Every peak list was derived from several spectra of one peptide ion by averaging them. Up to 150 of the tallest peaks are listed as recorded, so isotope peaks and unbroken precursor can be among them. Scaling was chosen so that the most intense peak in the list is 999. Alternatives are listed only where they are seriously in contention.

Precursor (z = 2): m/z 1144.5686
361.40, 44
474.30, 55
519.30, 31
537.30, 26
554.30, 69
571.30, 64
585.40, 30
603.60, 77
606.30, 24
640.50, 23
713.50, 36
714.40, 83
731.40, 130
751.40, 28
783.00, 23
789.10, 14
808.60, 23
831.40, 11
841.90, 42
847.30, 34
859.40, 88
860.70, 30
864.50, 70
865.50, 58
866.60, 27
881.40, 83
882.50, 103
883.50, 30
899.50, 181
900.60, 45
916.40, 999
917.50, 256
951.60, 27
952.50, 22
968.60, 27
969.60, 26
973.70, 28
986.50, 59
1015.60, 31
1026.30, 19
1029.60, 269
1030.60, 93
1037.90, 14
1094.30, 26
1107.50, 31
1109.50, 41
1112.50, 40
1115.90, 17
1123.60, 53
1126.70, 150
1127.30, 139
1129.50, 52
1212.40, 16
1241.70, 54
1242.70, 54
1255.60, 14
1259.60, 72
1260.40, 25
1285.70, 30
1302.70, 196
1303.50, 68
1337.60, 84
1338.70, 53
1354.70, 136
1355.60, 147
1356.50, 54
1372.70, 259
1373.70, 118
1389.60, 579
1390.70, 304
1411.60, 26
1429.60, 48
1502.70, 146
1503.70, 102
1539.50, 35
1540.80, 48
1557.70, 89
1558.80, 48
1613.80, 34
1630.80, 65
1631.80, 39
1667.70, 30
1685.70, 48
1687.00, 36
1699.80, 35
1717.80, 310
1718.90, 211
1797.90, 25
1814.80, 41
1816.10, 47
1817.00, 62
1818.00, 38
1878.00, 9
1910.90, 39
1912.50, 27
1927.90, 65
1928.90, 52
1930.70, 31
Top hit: GSNVNVSQISC(cam)LLGQQELEGR, probability 99%
Theoretical neutral mass: 2287.1227 Da; Bonds covered: 14 of 20; Source protein: DNA-directed RNA polymerase I subunit rpa1 (rpa1, P15398); Residues: 948-968; Species: Schizosaccharomyces pombe; Order taken from the database: G1-N3, V4-N5, C11-L12, E19-R21
Peak assignments:
474.30: y4
554.30: b6-NH3
571.30: b6
714.40: y6-NH3
731.40: y6
859.40: y7
881.40: b9-H2O
882.50: b9-NH3
883.50: b9-NH3 iso1
899.50: b9
900.60: b9 iso1
916.40: y8
917.50: y8 iso1
968.60: b10-H2O
986.50: b10
1015.60: y18 2+
1029.60: y9
1030.60: y9 iso1
1129.50: b11-NH3
1241.70: b12-H2O
1259.60: b12
1260.40: b12 iso1
1302.70: y11
1303.50: y11 iso1
1354.70: b13-H2O
1355.60: b13-NH3
1356.50: b13-NH3 iso1
1372.70: b13
1373.70: b13 iso1
1389.60: y12
1390.70: y12 iso1
1411.60: b14-H2O
1429.60: b14
1502.70: y13
1503.70: y13 iso1
1540.80: b15-NH3
1557.70: b15
1558.80: b15 iso1
1613.80: y14-NH3
1630.80: y14
1631.80: y14 iso1
1667.70: b16-H2O
1685.70: b16
1699.80: y15-H2O
1717.80: y15
1718.90: y15 iso1
1797.90: b17-NH3
1814.80: b17
1817.00: y16
1818.00: y16 iso1
1910.90: b18-NH3
1927.90: b18
1928.90: b18 iso1

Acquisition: Derived from Schizosaccharomyces pombe. Peptides were fragmented with CID. Fragment masses are of low resolution, good to about 0.5 m/z.